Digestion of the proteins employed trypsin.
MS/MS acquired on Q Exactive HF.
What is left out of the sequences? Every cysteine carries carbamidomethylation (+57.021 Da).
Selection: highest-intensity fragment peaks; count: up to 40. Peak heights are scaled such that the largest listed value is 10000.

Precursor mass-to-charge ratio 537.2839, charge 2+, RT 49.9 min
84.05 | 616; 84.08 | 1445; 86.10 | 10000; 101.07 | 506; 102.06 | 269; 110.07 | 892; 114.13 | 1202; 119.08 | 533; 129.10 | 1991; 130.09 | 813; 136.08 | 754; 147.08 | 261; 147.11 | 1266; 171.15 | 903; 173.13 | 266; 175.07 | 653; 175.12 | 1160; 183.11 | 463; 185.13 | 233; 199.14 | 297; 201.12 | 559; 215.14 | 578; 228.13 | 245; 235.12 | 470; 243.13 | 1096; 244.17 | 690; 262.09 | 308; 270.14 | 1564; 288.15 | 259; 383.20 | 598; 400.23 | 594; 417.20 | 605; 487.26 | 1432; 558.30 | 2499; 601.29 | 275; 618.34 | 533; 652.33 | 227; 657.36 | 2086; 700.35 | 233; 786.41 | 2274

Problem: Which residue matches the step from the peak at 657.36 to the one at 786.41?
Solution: A difference of 129.05 is observed; it matches glutamate (E), residue mass 129.04.

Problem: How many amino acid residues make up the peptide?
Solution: Residue count: 10.

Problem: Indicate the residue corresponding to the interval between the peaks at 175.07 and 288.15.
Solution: The gap amounts to 113.08; the matching residue is leucine or isoleucine (L/I) at residue mass 113.08.

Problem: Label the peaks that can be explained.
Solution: 175.12: y1 +R, 400.23: y3 +PQ, 487.26: y4 +S, 558.30: y5 +A, 657.36: y6 +V, 786.41: y7 +E, 175.07: b2 +SS, 288.15: b3 +I, 417.20: b4 +E, 383.20: y3-NH3, 270.14: b3-H2O, 147.08: a2, 173.13: internal-SI-CO, 183.11: internal-SI-H2O, 201.12: internal-SI, 215.14: internal-IE-CO, 243.13: internal-IE, 84.05: immonium E-H2O, 86.10: immonium L/I, 101.07: immonium Q, 102.06: immonium E

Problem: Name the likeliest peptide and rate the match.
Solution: SSIEVASPQR, very strong

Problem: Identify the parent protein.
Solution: Plastid lipid-associated protein/fibrillin conserved domain-containing protein (LOC100810309, A0A0R0L7X0), residues 146 to 155.

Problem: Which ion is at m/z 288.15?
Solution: m/z 288.15, ion b3, the first 3 residues (SSI), charge 1+.

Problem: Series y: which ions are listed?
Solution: y1, y3, y4, y5, y6 and y7.

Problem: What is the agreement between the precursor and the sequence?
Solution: The expected m/z is 537.2829, making the error +1.8 ppm.